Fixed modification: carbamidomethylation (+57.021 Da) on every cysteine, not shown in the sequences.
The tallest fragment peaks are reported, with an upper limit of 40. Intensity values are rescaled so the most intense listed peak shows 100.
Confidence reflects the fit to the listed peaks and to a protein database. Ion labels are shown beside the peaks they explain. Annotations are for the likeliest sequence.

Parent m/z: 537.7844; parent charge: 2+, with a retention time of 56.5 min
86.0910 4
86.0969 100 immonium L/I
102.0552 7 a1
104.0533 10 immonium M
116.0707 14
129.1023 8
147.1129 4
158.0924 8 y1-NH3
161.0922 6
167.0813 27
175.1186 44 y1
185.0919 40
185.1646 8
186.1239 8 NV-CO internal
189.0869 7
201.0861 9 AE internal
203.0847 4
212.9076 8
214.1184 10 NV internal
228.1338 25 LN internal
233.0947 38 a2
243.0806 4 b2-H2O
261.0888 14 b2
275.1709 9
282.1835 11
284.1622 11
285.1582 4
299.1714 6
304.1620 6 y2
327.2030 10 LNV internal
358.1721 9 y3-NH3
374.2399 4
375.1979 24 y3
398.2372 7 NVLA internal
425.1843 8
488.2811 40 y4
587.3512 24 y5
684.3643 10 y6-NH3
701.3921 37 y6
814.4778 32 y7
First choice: EMLNVLAER
Confidence: very high
Modifications: none | Calculated mass: 1073.5539 Da | Error: +0.3 ppm | Bonds covered: 7 of 8 | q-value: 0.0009 | Neutral mass: 1073.554 Da | Order not fixed by the main ion series: E1-M2

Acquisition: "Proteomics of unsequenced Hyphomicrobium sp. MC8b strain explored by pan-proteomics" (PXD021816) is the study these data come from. The biological source of the sample is Hyphomicrobium sp. MC8b. Experimental condition: strain: MC8b; material: cells; medium: mineral minimal medium; time: exponential phase; genome: PRJEB40967. Digested with trypsin. Data acquired on Q Exactive HF.